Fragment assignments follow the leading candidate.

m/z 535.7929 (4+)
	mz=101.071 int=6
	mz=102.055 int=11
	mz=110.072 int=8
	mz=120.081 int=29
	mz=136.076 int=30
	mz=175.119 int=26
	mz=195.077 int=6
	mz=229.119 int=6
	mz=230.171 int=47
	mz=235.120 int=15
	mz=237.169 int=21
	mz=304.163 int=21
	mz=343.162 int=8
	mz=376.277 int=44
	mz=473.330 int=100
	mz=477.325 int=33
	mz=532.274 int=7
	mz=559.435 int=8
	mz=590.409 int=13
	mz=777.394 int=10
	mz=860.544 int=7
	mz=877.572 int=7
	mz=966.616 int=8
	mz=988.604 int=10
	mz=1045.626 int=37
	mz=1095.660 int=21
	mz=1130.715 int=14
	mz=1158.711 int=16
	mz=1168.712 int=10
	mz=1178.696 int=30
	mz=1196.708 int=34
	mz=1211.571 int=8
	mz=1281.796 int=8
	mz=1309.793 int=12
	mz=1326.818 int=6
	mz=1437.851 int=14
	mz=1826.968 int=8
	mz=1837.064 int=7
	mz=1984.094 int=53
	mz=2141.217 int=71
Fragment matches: 473.330 (y2), 230.171 (intact tag), 376.277 (y1), 136.076 (imm. Y), 237.169 (y2++), 102.055 (imm. E), 777.394 (b7), 1211.571 (b11), 343.162 (b3), 110.072 (imm. H), 229.119 (b2)
Candidate peptides: {"LDNVPHTPSSYIETLPK(tmt)": 0.90}
Modifications: a TMT 6/10/11-plex tag on K17; Error: +0.5 ppm; Intensity explained: 35%; Backbone bonds with an ion: 6 of 16; Organism: Homo sapiens; Observed mass: 2139.142 Da

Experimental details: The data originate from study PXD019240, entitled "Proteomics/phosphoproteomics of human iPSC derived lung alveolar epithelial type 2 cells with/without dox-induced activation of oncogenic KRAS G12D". Taxon: Homo sapiens. Conditions of this sample: strain: iPSC line with NKX2-1 GFP and SFTPC tdTomato reporters; material: iPSC-derived alveolar epithelial type 2 cells; genotype: doxycycline-inducible KRAS G12D in AAVS1; extract: whole proteome; tmt mix: doxycycline vs vehicle. Digestion: trypsin. The instrument was Q Exactive HF-X. Processing: isotope clusters collapsed and converted to charge 1; other peaks left as measured.